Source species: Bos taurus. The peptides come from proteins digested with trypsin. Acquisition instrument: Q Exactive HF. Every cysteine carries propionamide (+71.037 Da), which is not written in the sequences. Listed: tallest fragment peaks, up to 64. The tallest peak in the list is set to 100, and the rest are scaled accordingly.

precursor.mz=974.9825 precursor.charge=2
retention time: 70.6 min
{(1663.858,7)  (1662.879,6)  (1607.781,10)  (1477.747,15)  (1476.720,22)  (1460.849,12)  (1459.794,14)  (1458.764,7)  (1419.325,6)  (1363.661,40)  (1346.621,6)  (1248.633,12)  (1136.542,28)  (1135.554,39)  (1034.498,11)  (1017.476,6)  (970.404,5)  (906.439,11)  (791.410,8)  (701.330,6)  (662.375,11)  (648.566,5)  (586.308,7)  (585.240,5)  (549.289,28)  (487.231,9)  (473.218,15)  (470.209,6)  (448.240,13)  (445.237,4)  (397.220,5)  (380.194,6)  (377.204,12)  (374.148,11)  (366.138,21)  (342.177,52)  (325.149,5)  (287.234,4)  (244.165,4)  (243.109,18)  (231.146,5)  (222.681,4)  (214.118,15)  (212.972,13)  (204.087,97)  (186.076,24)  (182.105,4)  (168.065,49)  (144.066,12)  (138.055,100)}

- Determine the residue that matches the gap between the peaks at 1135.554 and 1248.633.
  Gap: 113.079 | Match: leucine or isoleucine (L/I) | Residue mass: 113.084

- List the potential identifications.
  VNQMLDLTQDEITATEK
Match confidence: 99%

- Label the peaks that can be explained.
  342.177 [b3], 1363.661 [y12], 1135.554 [y10], 549.289 [y5], 214.118 [b2], 473.218 [b4], 448.240 [y4], 1248.633 [y11], 377.204 [y3], 906.439 [y8], 1034.498 [y9], 374.148 [internal NQM], 662.375 [y6], 1607.781 [y14], 487.231 [internal NQML], 791.410 [y7], 586.308 [b5], 1346.621 [y12-NH3], 1017.476 [y9-NH3], 701.330 [b6], 325.149 [b3-NH3]

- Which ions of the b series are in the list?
  b2, b3, b4, b5 and b6.